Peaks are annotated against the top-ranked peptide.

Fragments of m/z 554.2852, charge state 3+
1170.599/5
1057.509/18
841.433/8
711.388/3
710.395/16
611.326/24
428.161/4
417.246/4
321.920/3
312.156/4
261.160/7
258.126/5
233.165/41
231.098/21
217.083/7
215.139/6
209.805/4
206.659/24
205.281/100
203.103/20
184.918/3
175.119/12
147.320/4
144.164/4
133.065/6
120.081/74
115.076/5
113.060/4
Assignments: {"175.119": "y1 +R", "417.246": "y3 +IE", "611.326": "y5 +GH", "710.395": "y6 +V", "841.433": "y7 +M", "1057.509": "y9 +SE", "1170.599": "y10 +L", "261.160": "b2 +LF", "233.165": "a2", "203.103": "internal TE-CO", "217.083": "internal SE", "231.098": "internal TE", "120.081": "imm. F"}
Best match: LFTELSEMVGHIER
Confidence: confident, 99%
Chemical formula: C73H117N19O23S | Share of listed intensity explained: 59% | Protein match: Toprim domain-containing protein (PF1867, Q8TZW0) | Observed mass: 1659.834 Da | Order not shown by the fragments: L1-F2, T3-E4, S6-E7, G10-H11, I12-E13

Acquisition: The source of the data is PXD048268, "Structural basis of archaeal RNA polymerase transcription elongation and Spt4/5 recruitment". The sample was prepared from Pyrococcus furiosus. Conditions of this sample: strain: HisOnly; material: His-tag affinity eluate from cell lysate; genotype: plasmid expressing 6xHis-tag only; treatment: pulldown bait: His-tag only (control); time: 12 hours growth; medium: half-strength SME with yeast extract, peptone, pyruvate; setting: 95 °C, anaerobic. Peptides were generated by digestion with trypsin. The instrument was Q Exactive HF.